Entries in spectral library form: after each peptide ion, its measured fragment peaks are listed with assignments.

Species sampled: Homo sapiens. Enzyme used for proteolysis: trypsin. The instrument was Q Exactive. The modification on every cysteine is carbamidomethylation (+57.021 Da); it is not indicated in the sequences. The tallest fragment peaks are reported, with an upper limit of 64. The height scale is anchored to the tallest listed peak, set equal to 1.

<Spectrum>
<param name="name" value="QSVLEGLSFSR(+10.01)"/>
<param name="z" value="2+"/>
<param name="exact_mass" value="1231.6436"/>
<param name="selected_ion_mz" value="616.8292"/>
<mz>85.011 86.096 90.095 101.071 102.055 104.053 110.071 114.989 115.380 120.081 129.102 130.065 134.994 136.076 137.116 143.118 147.113 159.092 167.104 170.093 171.077 171.112 178.053 180.077 185.128 198.088 199.071 199.107 199.181 201.124 207.113 210.027 216.098 229.118 243.133 244.168 297.155 298.141 315.165 331.182 419.228 488.243 506.252 541.627 603.359 607.829 608.319 676.364 694.848 697.708 732.404 805.408 892.443 918.486 1017.547</mz>
<intensity>0.07 1.00 0.12 0.18 0.06 0.07 0.11 0.05 0.04 0.21 0.06 0.07 0.06 0.23 0.19 0.08 0.09 0.15 0.06 0.07 0.07 0.11 0.09 0.08 0.14 0.22 0.07 0.06 0.07 0.11 0.07 0.22 0.08 0.15 0.10 0.06 0.13 0.06 0.11 0.05 0.08 0.05 0.11 0.05 0.08 0.12 0.08 0.37 0.05 0.05 0.05 0.23 0.06 0.22 0.08</intensity>
<ion>"" "imm(L/I)" "" "a1" "imm(E)" "" "" "" "" "imm(F)" "" "" "" "" "" "internal GL-CO" "" "" "" "" "" "internal GL" "" "" "y1" "b2-H2O" "b2-NH3" "" "" "internal LS" "" "" "b2" "" "internal LE" "" "b3-H2O" "b3-NH3" "b3" "" "y3" "y4-H2O" "y4" "" "" "precursor-H2O++" "precursor-NH3++" "y6" "" "" "" "y7" "" "y8" "y9"</ion>
</Spectrum>
Match probability: 0.99

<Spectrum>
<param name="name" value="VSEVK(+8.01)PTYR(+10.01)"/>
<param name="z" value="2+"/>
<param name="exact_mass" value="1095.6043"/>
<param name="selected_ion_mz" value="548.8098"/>
<mz>86.096 90.095 91.558 92.017 97.604 101.071 102.055 110.071 129.103 133.909 137.117 159.113 160.043 162.058 169.098 173.129 178.053 185.128 186.124 187.108 189.087 195.088 201.124 204.439 205.359 210.026 217.082 220.064 236.185 244.166 246.080 298.141 299.140 316.152 341.705 367.713 391.236 404.227 415.244 424.254 446.752 487.744 491.261 499.277 528.269 546.292 586.334 682.407 734.424 781.473 910.512</mz>
<intensity>0.43 0.21 0.05 0.17 0.05 0.06 0.15 0.58 0.07 0.04 1.00 0.08 0.11 0.06 0.19 0.08 0.35 0.14 0.06 0.10 0.06 0.11 0.08 0.05 0.05 0.08 0.11 0.07 0.11 0.09 0.08 0.20 0.05 0.17 0.10 0.11 0.08 0.07 0.05 0.16 0.08 0.05 0.08 0.28 0.12 0.78 0.08 0.24 0.10 0.14 0.11</intensity>
<ion>"" "" "" "" "" "" "imm(E)" "" "" "" "" "a2" "" "" "b2-H2O" "" "" "y1" "" "b2" "" "" "" "" "" "" "" "" "" "" "" "b3-H2O" "" "b3" "y5++" "" "y6++" "" "" "" "y7-H2O++" "" "" "y8++" "" "y4" "" "y5" "" "y6" "y7"</ion>
</Spectrum>
Match probability: 0.99

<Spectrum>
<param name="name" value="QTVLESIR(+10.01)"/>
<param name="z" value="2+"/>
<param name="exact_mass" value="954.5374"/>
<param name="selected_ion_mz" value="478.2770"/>
<mz>70.065 72.081 74.060 75.055 75.076 83.061 84.044 84.081 85.011 86.096 90.095 92.017 98.097 101.071 102.055 110.071 120.081 120.095 129.066 136.076 137.104 137.117 140.071 143.118 155.127 167.104 168.077 173.128 176.020 178.053 184.108 185.093 185.127 185.164 194.092 195.077 199.180 201.123 202.119 210.025 212.104 213.087 213.160 215.138 221.128 230.114 232.111 243.135 266.152 280.188 282.179 293.161 294.145 311.171 312.155 367.223 385.243 460.267 469.271 496.272 514.287 626.367 627.370 726.439</mz>
<intensity>0.09 0.58 0.06 0.06 0.05 0.08 0.18 0.04 0.06 1.00 0.09 0.06 0.06 0.15 0.03 0.05 0.14 0.04 0.04 0.05 0.03 0.11 0.13 0.34 0.08 0.05 0.04 0.08 0.03 0.05 0.24 0.11 0.30 0.07 0.10 0.03 0.05 0.04 0.06 0.05 0.26 0.05 0.06 0.04 0.04 0.05 0.07 0.07 0.09 0.05 0.05 0.04 0.08 0.07 0.03 0.03 0.31 0.08 0.26 0.07 0.32 0.04 0.32 0.18</intensity>
<ion>"" "imm(V)" "imm(T)" "" "" "" "imm(E-H2O)" "" "" "imm(L/I)" "" "" "" "a1" "imm(E)" "" "" "" "" "" "" "" "" "" "" "" "" "internal TV-CO" "" "" "" "" "y1" "internal VL-CO" "" "" "" "internal TV" "a2" "" "b2-H2O" "b2-NH3" "internal VL" "internal LE-CO" "" "b2" "" "internal LE" "" "" "" "" "" "b3-H2O" "b3-NH3" "" "y3" "" "precursor-H2O++" "y4-H2O" "y4" "" "y5" "y6"</ion>
</Spectrum>
Match probability: 0.99

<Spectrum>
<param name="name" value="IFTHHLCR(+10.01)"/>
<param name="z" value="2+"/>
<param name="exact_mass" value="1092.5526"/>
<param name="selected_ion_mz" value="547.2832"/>
<mz>86.096 87.861 90.094 92.017 110.072 115.022 120.081 125.321 132.733 137.117 178.053 185.127 192.015 210.027 211.119 233.164 243.704 261.160 298.154 366.683 458.240 459.591 468.471 480.884 595.305 732.356 735.655 833.404</mz>
<intensity>1.00 0.12 0.14 0.24 0.76 0.12 0.54 0.10 0.12 0.15 0.47 0.34 0.13 0.18 0.17 0.39 0.12 0.20 0.20 0.43 0.27 0.12 0.14 0.13 0.58 0.26 0.16 0.16</intensity>
<ion>"imm(L/I)" "" "" "" "imm(H)" "" "imm(F)" "" "" "" "" "y1" "" "" "" "a2" "" "b2" "y4++" "y5++" "y3" "" "" "" "y4" "y5" "" "y6"</ion>
</Spectrum>
Match probability: 0.99

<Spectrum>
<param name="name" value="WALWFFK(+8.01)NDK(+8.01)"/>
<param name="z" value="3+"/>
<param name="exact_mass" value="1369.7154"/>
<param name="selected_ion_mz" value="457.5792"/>
<mz>117.514 120.081 130.065 132.081 137.116 141.103 145.032 155.127 157.134 159.092 160.041 170.060 177.003 198.450 208.976 234.135 263.022 284.188 289.133 384.195 468.319 500.757 592.825 596.933 667.376 814.443 937.173</mz>
<intensity>0.09 0.57 0.31 0.40 0.34 0.12 0.15 0.14 0.18 1.00 0.08 0.80 0.19 0.08 0.30 0.09 0.11 0.10 0.12 0.14 0.10 0.12 0.11 0.09 0.14 0.12 0.10</intensity>
<ion>"" "imm(F)" "" "" "y1-H2O" "" "" "y1" "" "imm(W)" "" "" "" "" "" "" "" "" "" "y3" "" "y7++" "y9++" "" "y5" "y6" ""</ion>
</Spectrum>
Match probability: 0.99

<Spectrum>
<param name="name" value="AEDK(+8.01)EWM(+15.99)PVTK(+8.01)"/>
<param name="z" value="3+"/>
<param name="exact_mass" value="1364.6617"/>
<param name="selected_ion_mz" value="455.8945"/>
<mz>102.055 108.118 110.060 110.071 115.021 120.081 127.087 129.102 130.065 136.076 137.104 137.116 155.081 155.127 159.092 160.043 169.133 173.092 176.020 178.054 185.127 197.129 201.087 201.125 210.025 211.144 217.107 218.140 226.651 234.132 238.164 241.132 244.064 249.160 252.142 254.194 256.175 266.665 269.172 269.672 298.177 298.210 310.212 317.698 318.199 363.174 381.184 435.270 452.296 464.333 526.291 532.326 535.333 538.339 617.376 634.387 635.296 635.390 650.304 721.412 768.368 785.408 850.451 914.451</mz>
<intensity>0.45 0.05 0.06 0.20 0.07 0.09 0.05 0.12 0.28 0.86 0.18 1.00 0.26 0.31 0.14 0.10 0.23 0.63 0.21 0.20 0.23 0.12 0.22 0.10 0.11 0.19 0.09 0.18 0.07 0.16 0.12 0.06 0.05 0.59 0.09 0.06 0.46 0.20 0.06 0.20 0.08 0.08 0.06 0.14 0.75 0.07 0.07 0.12 0.43 0.25 0.06 0.24 0.06 0.18 0.06 0.12 0.05 0.64 0.08 0.07 0.05 0.07 0.09 0.08</intensity>
<ion>"imm(E)" "" "" "" "" "" "" "" "" "" "" "y1-H2O" "" "y1" "imm(W)" "" "" "a2" "" "" "" "" "b2" "" "" "" "" "y4-NH3++" "y4++" "" "y2-H2O" "" "" "" "" "" "y2" "" "" "" "internal PVT" "" "" "" "" "internal EDK(+8.01)-H2O" "internal EDK(+8.01)" "y4-NH3" "y4" "" "" "" "y5-CH4SO" "" "" "" "" "" "" "y6-CH4SO" "" "y6" "y7-CH4SO" "y7"</ion>
</Spectrum>
Match probability: 0.95